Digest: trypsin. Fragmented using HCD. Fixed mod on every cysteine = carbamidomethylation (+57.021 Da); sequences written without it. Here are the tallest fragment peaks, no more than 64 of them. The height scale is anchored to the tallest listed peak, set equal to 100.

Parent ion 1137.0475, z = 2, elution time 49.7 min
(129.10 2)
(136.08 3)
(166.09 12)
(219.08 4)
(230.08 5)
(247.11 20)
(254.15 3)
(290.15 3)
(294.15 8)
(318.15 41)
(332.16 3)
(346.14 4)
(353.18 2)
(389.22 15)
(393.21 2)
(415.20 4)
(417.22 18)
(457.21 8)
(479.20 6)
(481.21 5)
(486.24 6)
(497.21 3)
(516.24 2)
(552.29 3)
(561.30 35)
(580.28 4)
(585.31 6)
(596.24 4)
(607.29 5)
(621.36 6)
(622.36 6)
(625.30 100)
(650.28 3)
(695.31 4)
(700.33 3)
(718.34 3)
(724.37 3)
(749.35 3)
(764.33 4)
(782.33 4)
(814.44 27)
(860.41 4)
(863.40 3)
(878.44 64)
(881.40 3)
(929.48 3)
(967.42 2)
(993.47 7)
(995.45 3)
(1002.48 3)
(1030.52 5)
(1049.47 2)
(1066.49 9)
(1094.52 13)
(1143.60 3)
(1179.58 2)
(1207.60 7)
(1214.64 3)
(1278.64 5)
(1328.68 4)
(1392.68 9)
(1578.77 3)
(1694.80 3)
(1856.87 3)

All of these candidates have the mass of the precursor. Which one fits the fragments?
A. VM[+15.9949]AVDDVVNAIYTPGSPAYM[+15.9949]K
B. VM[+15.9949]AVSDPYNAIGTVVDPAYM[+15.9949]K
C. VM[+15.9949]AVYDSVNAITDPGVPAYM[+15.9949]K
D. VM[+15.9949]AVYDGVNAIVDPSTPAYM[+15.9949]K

Pick C, VM[+15.9949]AVYDSVNAITDPGVPAYM[+15.9949]K. Matches among the b and y ions: 7 for A, 7 for B, 22 for C and 10 for D.

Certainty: 99%
Annotation: 294.15: y2, 457.21: y3, 625.30: y5, 724.37: y6, 878.44: y8, 993.47: y9, 1094.52: y10, 1207.60: y11, 1278.64: y12, 1392.68: y13, 1578.77: y15, 1856.87: y17, 247.11: b2, 318.15: b3, 417.22: b4, 580.28: b5, 695.31: b6, 782.33: b7, 881.40: b8, 995.45: b9, 1066.49: b10, 1179.58: b11, 129.10: y1-18, 393.21: y3-64, 561.30: y5-64, 814.44: y8-64, 929.48: y9-64, 1030.52: y10-64, 1143.60: y11-64, 1214.64: y12-64, 1328.68: y13-64, 254.15: b3-64, 718.34: b7-64, 764.33: b7-18, 863.40: b8-18, 1002.48: b10-64, 290.15: a3, 389.22: a4, 552.29: a5, 219.08: M[+15.9949]A internal, 332.16: PAY internal, 479.20: PAYM[+15.9949] internal, 481.21: M[+15.9949]AVY internal, 585.31: PGVPAY internal, 136.08: imm(Y)